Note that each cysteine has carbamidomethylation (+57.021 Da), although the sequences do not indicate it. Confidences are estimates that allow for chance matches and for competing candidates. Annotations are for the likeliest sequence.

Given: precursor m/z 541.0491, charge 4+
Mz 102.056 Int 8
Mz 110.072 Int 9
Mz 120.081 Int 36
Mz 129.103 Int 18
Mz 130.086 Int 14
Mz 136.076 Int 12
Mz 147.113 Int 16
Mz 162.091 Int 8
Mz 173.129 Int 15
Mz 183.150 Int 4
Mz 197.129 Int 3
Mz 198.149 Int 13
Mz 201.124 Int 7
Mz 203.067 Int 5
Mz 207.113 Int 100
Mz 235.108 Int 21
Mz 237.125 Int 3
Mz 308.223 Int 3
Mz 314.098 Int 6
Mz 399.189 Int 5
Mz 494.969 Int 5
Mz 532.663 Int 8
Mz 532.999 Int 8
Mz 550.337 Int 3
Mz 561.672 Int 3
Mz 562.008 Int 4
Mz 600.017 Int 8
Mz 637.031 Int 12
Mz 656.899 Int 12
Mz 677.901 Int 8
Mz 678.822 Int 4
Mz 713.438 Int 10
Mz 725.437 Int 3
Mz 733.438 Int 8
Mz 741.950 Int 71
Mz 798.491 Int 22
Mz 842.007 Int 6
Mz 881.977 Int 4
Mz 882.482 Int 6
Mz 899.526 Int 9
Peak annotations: 147.113 -> y1; 550.337 -> y9 2+; 656.899 -> y11 2+; 713.438 -> y12 2+; 741.950 -> y13 2+; 494.969 -> y13 3+; 798.491 -> y14 2+; 532.663 -> y14 3+; 842.007 -> y15 2+; 561.672 -> y15 3+; 899.526 -> y16 2+; 600.017 -> y16 3+; 235.108 -> b2; 129.103 -> y1-H2O; 130.086 -> y1-NH3; 733.438 -> y13-NH3 2+; 207.113 -> a2; 173.129 -> internal-SL-CO; 197.129 -> internal-VP; 201.124 -> internal-SL; 203.067 -> internal-N[+0.9840]S; 102.056 -> imm(E); 120.081 -> imm(F); 532.999 -> y14 3+ M+1; 562.008 -> y15 3+ M+1
Best match: SFEN[+0.9840]SLGINVPRSRFLPVK
Reliability: 0.98
Next best: nothing close
Modifications: deamidation on N4 | Bond coverage: 9 of 18 | Source protein: UTP--glucose-1-phosphate uridylyltransferase (UGP2, Q16851) | Taxon: Homo sapiens

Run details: Organism: Homo sapiens. The sample: method: Q Exactive, LC-MS/MS. Protein digestion was performed with trypsin. These are HCD spectra.